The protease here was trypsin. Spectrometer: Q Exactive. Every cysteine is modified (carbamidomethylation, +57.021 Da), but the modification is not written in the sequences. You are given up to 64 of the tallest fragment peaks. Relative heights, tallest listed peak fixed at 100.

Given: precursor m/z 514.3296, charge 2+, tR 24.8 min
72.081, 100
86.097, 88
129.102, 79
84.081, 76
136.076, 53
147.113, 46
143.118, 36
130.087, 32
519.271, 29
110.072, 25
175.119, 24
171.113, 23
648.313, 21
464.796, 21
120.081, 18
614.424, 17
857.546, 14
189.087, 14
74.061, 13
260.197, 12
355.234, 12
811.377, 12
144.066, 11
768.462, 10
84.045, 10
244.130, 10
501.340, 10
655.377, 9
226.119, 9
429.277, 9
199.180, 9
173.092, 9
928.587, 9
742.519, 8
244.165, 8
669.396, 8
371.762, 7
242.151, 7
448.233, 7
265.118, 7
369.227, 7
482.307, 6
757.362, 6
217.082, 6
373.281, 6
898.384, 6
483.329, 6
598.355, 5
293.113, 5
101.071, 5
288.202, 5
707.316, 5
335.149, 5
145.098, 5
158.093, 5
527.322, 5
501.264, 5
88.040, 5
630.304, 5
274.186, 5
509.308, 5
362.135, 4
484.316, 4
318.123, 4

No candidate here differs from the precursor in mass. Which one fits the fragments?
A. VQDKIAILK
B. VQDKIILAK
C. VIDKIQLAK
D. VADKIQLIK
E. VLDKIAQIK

Answer: D (VADKIQLIK). How many b and y ions match? 7 for A, 3 for B, 3 for C, 15 for D and 5 for E.

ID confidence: 0.99
Assigned peaks: Imm-V = 72.081, Imm-L/I = 86.097, y1-18 = 129.102, Imm-K-17 = 84.081, y1 = 147.113, a2 = 143.118, y1-17 = 130.087, b2 = 171.113, y8^2+ = 464.796, y5 = 614.424, y7 = 857.546, y2 = 260.197, internal IQL = 355.234, b7 = 768.462, Imm-Q-17 = 84.045, internal DK = 244.130, y4 = 501.340, b6 = 655.377, y7^2+ = 429.277, y8 = 928.587, y6 = 742.519, y6^2+ = 371.762, internal IQ = 242.151, y3 = 373.281, y4-18 = 483.329, Imm-Q = 101.071, b5 = 527.322, Imm-D = 88.040, b5-18 = 509.308, y4-17 = 484.316